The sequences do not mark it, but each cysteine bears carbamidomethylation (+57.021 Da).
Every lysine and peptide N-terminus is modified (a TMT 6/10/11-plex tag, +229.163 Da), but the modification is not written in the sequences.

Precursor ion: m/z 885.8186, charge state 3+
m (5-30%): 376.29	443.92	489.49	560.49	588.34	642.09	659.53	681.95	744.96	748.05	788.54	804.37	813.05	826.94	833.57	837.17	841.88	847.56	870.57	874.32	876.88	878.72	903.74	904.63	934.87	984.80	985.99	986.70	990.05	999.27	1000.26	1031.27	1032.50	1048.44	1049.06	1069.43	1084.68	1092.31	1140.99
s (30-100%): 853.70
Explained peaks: y1 +K 376.29, y2 +L 489.49, y3 +A 560.49, y4 +V 659.53, y5 +E 788.54, y6 +D 903.74, b4 984.80, b10 2+ 813.05, b11 2+ +Q 876.88, b12 2+ +D 934.87, b13 2+ +E 999.27, b14 2+ +V 1048.44, b16 2+ +AL 1140.99, y16-H3PO4 2+ 985.99, b4-H3PO4 2+ 443.92, b13-H2O 2+ 990.05, y6 isotope 904.63
Candidates, best first:
#1 KETS[+79.9663]PETSLIQDEVALK (prob. 65%)
#2 KETSPETS[+79.9663]LIQDEVALK (prob. 15%)
#3 KET[+79.9663]SPETSLIQDEVALK (prob. 10%)
#4 KETSPET[+79.9663]SLIQDEVALK (prob. 5%)
Organism: Mus musculus

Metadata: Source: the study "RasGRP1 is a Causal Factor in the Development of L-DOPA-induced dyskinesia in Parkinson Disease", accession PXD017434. The sample analysed here came from Mus musculus. Recorded for this sample: material: striatum; treatment: L-DOPA; extract: phosphopeptide enrichment (Fe-NTA). Peptides were generated by digestion with trypsin. For these measurements the instrument was Orbitrap Fusion and fragmentation was done by CID. Low-resolution MS/MS; allow 0.5 m/z on fragment masses.